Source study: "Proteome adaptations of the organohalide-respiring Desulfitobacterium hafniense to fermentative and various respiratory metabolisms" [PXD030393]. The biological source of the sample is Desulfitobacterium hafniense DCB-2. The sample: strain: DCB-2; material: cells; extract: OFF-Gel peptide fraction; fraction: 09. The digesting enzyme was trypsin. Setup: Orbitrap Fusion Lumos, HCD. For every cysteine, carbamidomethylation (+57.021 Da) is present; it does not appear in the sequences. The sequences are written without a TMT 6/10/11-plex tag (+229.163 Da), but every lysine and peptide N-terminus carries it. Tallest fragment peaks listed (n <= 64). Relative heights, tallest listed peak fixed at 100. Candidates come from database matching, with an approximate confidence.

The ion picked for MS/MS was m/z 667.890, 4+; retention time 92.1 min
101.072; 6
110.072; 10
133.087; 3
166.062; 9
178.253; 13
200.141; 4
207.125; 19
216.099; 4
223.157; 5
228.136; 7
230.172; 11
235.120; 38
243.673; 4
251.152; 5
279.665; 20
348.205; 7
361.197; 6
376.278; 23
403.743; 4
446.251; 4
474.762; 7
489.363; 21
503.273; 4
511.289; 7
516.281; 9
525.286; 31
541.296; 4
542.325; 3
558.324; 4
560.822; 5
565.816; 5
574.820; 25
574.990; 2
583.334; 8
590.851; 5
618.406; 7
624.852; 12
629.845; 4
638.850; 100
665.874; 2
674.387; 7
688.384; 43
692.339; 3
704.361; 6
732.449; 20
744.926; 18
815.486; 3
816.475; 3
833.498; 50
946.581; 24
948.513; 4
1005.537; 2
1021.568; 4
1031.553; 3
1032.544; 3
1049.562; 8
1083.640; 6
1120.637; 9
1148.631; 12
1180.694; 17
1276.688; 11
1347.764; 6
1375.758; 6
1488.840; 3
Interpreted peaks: 101.072 = imm(Q); 110.072 = imm(H); 200.141 = int. VQ-CO; 207.125 = int. PH-CO; 216.099 = int. TN; 223.157 = int. HI-CO; 228.136 = int. VQ; 230.172 = whole tag; 235.120 = int. PH; 251.152 = int. HI; 279.665 = b3++; 348.205 = int. IPH; 361.197 = b4++; 376.278 = y1; 446.251 = b6++; 474.762 = b7++; 489.363 = y2; 516.281 = b8-H2O++; 525.286 = b8++; 541.296 = b3-NH3; 542.325 = y7++; 558.324 = b3; 565.816 = b9-H2O++; 574.820 = b9++; 574.990 = b14+++; 590.851 = y8++; 618.406 = y3; 629.845 = b10-H2O++; 638.850 = b10++; 688.384 = b11++; 692.339 = int. PHITNE; 704.361 = b4-NH3; 732.449 = y4; 744.926 = b12++; 815.486 = y5-H2O; 816.475 = y5-NH3; 833.498 = y5; 946.581 = y6; 948.513 = b7; 1021.568 = a8; 1031.553 = b8-H2O; 1032.544 = b8-NH3; 1049.562 = b8; 1083.640 = y7; 1120.637 = a9; 1148.631 = b9; 1180.694 = y8; 1276.688 = b10; 1347.764 = a11; 1375.758 = b11; 1488.840 = b12
Top hit: RGDYLGGTVQVIPHITNEIK (99%)
Modified residues: only the fixed ones
Chemical formula: C114[13C]8H200N30[15N]2O34
Calculated mass: 2667.5114 Da
Bond coverage: 16 of 19
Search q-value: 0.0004
Residues whose order the peaks leave open: R1-D3, L5-G6